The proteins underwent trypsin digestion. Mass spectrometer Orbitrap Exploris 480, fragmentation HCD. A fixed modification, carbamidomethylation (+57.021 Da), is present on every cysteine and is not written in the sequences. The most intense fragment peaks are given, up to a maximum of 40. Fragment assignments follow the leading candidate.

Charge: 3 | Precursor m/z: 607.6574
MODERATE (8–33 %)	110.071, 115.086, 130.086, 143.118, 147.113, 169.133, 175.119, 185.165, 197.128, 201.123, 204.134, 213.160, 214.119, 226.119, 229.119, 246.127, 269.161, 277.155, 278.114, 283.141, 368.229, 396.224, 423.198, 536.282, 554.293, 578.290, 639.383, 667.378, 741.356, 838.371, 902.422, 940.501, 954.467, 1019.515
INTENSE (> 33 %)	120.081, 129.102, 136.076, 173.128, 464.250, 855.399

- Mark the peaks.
  147.11 y1 +K | 204.13 y2 +G | 464.25 y4 +PY | 578.29 y5 +N | 741.36 y6 +Y | 855.40 y7 +N | 954.47 y8 +V | 201.12 b2 +SI | 129.10 y1-H2O | 130.09 y1-NH3 | 838.37 y7-NH3 | 173.13 a2 | 185.17 LV-CO internal | 213.16 LV internal | 214.12 VN internal | 226.12 PQ internal | 278.11 NY internal | 283.14 PQG internal | 396.22 IPQG internal | 554.29 PQGISA internal | 136.08 immonium Y

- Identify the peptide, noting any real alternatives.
  #1 SIPQGISALVNYNPYGK (very high, 99%)